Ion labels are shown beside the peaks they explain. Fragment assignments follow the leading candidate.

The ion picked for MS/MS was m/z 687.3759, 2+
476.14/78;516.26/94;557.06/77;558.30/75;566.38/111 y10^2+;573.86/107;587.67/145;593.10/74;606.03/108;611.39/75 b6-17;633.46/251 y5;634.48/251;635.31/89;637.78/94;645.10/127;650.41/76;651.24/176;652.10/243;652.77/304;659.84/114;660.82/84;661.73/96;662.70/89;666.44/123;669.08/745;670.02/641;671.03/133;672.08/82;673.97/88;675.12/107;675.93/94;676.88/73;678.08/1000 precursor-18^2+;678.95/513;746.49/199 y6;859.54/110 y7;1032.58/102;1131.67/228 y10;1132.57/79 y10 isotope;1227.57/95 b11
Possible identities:
* IESGQLIQC[+57.0215]VVK | 90%
Mods: carbamidomethylation on C9 | Precursor error: -0.9 ppm | Share of listed intensity explained: 29% | Cleavages seen: 5 of 11 | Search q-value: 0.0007 | Order not shown by the fragments: I1-E2, S3-Q5, Q8-V11

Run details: Peptides were generated by digestion with trypsin. Ion dissociation was performed by CID. Expect fragment mass errors of up to 0.5 m/z.